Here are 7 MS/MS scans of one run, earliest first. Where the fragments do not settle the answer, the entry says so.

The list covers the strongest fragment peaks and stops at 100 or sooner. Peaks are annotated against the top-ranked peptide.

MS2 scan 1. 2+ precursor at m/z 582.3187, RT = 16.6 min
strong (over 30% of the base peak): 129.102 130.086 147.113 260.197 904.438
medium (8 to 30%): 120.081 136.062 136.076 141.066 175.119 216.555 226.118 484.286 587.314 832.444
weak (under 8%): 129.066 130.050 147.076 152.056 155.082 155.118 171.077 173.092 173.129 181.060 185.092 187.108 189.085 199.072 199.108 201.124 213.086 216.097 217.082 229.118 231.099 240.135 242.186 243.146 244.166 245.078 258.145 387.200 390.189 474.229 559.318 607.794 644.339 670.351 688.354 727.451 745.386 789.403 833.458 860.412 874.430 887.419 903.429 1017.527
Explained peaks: y_1 +K = 147.11, y_2 +L = 260.20, b_3 +RTE = 387.20, b_4 +S = 474.23, b_5 +L = 587.31, b_6 +T = 688.35, b_7 +T = 789.40, b_8 +D = 904.44, b_9 +L = 1017.53, y_1-H2O = 129.10, y_1-NH3 = 130.09, y_2-H2O = 242.19, b_6-H2O = 670.35, b_8-NH3 = 887.42, a_5 = 559.32, int. SL-CO = 173.13, int. ES-CO = 189.09, int. ES-H2O = 199.07, int. SL = 201.12, int. TE-H2O = 213.09, int. ES = 217.08, int. DL = 229.12, int. TE = 231.10
Suggested sequence: RTESLTTDLK
P(correct): 95%
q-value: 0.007; Precursor neutral mass: 1162.623 Da; Order taken from the database: R1-E3

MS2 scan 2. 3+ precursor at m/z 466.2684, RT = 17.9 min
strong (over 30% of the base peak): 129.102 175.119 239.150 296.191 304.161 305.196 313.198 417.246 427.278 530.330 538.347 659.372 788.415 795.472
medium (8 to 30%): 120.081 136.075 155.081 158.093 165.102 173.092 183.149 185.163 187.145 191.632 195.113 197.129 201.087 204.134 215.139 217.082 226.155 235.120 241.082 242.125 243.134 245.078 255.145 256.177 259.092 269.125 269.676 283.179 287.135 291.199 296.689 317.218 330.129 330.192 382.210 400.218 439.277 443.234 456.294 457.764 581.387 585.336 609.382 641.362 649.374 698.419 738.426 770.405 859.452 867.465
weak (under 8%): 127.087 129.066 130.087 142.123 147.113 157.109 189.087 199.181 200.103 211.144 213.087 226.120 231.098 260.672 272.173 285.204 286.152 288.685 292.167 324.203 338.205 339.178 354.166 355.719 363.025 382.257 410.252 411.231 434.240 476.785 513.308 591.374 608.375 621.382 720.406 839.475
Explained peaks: no assignments
Suggested sequence: none found
Precursor neutral mass: 1395.783 Da

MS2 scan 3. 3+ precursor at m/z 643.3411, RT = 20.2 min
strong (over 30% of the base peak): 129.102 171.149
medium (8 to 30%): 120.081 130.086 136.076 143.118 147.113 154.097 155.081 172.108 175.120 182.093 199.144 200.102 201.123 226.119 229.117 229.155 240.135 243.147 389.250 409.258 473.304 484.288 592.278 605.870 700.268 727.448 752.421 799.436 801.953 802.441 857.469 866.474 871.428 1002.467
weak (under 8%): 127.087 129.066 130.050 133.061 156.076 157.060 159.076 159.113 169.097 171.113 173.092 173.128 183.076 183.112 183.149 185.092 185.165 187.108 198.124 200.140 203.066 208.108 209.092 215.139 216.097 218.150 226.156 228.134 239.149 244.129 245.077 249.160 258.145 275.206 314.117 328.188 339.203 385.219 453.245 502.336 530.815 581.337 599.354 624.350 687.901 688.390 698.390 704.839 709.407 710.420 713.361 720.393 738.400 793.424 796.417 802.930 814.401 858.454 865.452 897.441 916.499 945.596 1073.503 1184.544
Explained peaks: y_1 +K = 147.11, y_2 +K = 275.21, y_3 +N = 389.25, y_4 +L = 502.34, y_6 +PQ = 727.45, y_10++ = 605.87, y_12++ +ND = 720.39, y_14++ +GT = 799.44, b_2 +QA = 200.10, y_1-H2O = 129.10, y_1-NH3 = 130.09, y_6-NH3 = 710.42, b_2-H2O = 182.09, b_2-NH3 = 183.08, b_3-NH3 = 314.12, b_7-H2O = 700.27, b_11-NH3 = 1184.54, b_11-H2O++ = 592.28, b_13-H2O++ = 704.84, a_2 = 172.11, int. PQL = 339.20, int. RLD = 385.22, int. PQLN = 453.25, int. DVRL = 484.29, int. PQLNK = 581.34
Suggested sequence: QAMGTNDVRLDPQLNKK
P(correct): 99%
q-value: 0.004; Precursor neutral mass: 1927.001 Da; Order taken from the database: Q1-A2, G4-T5, N6-D7, V8-D11, P12-Q13

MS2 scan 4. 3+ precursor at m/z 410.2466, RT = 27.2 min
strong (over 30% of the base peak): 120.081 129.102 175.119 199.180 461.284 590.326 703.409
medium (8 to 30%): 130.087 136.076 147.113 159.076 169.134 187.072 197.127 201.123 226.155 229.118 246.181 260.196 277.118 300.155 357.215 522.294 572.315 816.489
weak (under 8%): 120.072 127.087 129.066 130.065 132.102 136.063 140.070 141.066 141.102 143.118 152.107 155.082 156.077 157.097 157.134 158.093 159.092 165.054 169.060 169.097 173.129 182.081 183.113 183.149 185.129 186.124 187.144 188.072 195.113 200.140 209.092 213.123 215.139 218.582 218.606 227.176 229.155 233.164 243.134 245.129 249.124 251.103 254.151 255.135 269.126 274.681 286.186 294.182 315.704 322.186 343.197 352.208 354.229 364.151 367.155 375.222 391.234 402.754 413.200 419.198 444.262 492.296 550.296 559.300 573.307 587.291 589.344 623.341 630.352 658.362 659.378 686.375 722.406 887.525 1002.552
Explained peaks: y_1 +R = 175.12, y_4 +GTK = 461.28, y_5 +E = 590.33, y_6 +L = 703.41, y_6++ = 352.21, y_7 +L = 816.49, y_8 +A = 887.53, y_8++ = 444.26, y_9 +D = 1002.55, b_2 +II = 227.18, y_1-NH3 = 158.09, y_2-NH3 = 286.19, y_5-H2O = 572.32, y_5-NH3 = 573.31, y_6-NH3 = 686.38, y_6-H2O++ = 343.20, a_2 = 199.18, int. IDA = 300.16
Suggested sequence: IIDALLEGTKR
P(correct): 98%
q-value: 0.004; Precursor neutral mass: 1227.718 Da; Order taken from the database: G8-K10

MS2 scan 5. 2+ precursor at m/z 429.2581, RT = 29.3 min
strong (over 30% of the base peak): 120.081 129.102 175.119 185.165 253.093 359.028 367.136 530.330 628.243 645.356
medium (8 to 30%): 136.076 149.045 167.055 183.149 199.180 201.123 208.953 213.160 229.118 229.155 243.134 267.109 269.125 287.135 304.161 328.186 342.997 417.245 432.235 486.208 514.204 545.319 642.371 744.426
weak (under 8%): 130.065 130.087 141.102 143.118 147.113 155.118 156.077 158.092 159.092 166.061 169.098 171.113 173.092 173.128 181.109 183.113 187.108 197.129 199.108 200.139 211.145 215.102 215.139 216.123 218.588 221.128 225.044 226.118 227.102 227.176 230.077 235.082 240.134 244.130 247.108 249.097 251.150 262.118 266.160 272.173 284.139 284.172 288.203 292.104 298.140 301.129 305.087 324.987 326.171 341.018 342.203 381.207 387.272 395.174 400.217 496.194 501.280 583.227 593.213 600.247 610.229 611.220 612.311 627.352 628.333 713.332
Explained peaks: y_1 +R = 175.12, y_2 +E = 304.16, y_3 +I = 417.25, y_4 +L = 530.33, y_5 +D = 645.36, y_6 +V = 744.43, b_2 +LV = 213.16, b_3 +D = 328.19, y_1-NH3 = 158.09, y_2-NH3 = 287.14, y_3-NH3 = 400.22, y_5-H2O = 627.35, y_5-NH3 = 628.33, a_2 = 185.17, int. DLI = 342.20
Suggested sequence: LVDLIER
P(correct): 90%
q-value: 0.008; Precursor neutral mass: 856.502 Da; Order taken from the database: none

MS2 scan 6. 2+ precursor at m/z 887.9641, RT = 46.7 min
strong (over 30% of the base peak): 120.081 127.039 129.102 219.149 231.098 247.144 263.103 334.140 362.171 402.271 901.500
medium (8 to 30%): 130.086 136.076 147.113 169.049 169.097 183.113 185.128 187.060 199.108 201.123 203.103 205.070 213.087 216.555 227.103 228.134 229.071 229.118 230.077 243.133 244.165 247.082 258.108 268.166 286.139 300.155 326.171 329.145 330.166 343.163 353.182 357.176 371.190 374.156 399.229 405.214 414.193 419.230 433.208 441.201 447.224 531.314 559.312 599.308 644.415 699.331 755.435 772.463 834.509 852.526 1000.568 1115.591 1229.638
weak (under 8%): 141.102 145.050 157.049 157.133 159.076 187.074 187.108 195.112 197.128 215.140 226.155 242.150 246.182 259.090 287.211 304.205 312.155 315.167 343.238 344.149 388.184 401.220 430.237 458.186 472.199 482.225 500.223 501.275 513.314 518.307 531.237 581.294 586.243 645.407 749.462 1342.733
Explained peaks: y_1 +K = 147.11, y_2 +V = 246.18, y_4 +VG = 402.27, y_5 +E = 531.31, y_7 +QL = 772.46, y_8 +E = 901.50, y_9 +V = 1000.57, y_10 +D = 1115.59, y_11 +N = 1229.64, y_12 +L = 1342.73, b_2 +VF = 247.14, b_3 +D = 362.17, b_4 +A = 433.21, y_1-H2O = 129.10, y_1-NH3 = 130.09, y_7-NH3 = 755.44, a_2 = 219.15, a_4 = 405.21, int. EVG = 286.14, int. DAL = 300.16, int. NDV = 329.15, int. FDA = 334.14, int. LND = 343.16, int. EQL-H2O = 353.18, int. VEQ = 357.18, int. EQL = 371.19, int. FDAL = 447.22, int. NDVE = 458.19, immonium F = 120.08
Suggested sequence: VFDALNDVEQLEVGVK
P(correct): 99%
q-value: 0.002; Precursor neutral mass: 1773.914 Da; Order taken from the database: V1-F2, Q10-L11, V13-G14

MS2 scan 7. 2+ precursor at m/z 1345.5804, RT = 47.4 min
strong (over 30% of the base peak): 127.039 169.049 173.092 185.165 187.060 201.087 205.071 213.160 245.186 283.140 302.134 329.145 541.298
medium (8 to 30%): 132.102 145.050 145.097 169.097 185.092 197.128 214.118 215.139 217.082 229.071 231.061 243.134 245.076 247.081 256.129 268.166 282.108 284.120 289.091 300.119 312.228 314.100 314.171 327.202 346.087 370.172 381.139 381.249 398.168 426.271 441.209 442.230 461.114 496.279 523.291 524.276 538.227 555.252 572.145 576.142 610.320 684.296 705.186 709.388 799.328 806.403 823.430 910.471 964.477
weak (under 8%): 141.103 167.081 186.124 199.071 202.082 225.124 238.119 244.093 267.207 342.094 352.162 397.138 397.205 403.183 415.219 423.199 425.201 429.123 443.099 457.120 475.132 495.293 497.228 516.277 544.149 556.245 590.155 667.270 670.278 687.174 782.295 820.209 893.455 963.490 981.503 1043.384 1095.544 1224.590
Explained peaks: no assignments
Suggested sequence: unidentified
Precursor neutral mass: 2689.146 Da

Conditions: Recorded for this sample: organism: Alternaria alternata; material: resting conidia. Digestion protease: trypsin. These spectra were measured on Q Exactive.